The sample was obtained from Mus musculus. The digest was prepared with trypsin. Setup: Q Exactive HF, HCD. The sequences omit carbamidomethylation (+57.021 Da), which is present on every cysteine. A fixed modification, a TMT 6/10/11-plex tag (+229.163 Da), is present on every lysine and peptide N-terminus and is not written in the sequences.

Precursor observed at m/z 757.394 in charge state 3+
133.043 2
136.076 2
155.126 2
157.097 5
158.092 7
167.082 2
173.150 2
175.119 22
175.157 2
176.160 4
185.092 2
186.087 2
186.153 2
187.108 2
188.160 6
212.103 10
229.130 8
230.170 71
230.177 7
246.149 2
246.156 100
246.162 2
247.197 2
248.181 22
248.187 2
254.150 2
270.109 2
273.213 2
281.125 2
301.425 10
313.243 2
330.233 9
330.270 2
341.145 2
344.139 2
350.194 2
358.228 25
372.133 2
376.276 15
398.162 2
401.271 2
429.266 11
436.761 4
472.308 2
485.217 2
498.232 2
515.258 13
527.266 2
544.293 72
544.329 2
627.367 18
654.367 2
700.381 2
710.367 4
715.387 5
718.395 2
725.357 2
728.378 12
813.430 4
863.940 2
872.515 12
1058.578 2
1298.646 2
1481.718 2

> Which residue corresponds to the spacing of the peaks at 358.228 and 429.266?
The spacing comes out at 71.038. That corresponds to alanine (A), residue mass 71.037.

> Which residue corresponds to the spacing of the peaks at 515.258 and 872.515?
Difference 357.257, in line with lysine (K) with a TMT 6/10/11-plex tag (residue mass 357.258).

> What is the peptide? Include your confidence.
#1 QADPSPNCLADKPGDAR | 99%

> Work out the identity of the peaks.
175.119 -> y1 +R | 246.156 -> y2 +A | 515.258 -> y5 +PGD | 872.515 -> y6 +K | 436.761 -> y6^2 | 1058.578 -> y8 +AD | 863.940 -> y14^2 | 358.228 -> b1 +Q | 429.266 -> b2 +A | 544.293 -> b3 +D | 728.378 -> b5 +PS | 158.092 -> y1-17 | 229.130 -> y2-17 | 498.232 -> y5-17 | 527.266 -> b3-17 | 710.367 -> b5-18 | 330.233 -> a1 | 401.271 -> a2 | 700.381 -> a5 | 157.097 -> internal PS-28 | 167.082 -> internal PS-18 | 185.092 -> internal PS | 212.103 -> internal PN | 270.109 -> internal PGD | 341.145 -> internal PGDA | 372.133 -> internal PNC | 485.217 -> internal PNCL | 544.329 -> internal ADK | 627.367 -> internal DKPG | 133.043 -> immonium C(cam) | 230.170 -> cleaved tag

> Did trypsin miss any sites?
Missed sites: 0.

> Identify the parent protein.
Potassium voltage-gated channel subfamily B member 2 (Kcnb2, A6H8H5), residues 822 to 838.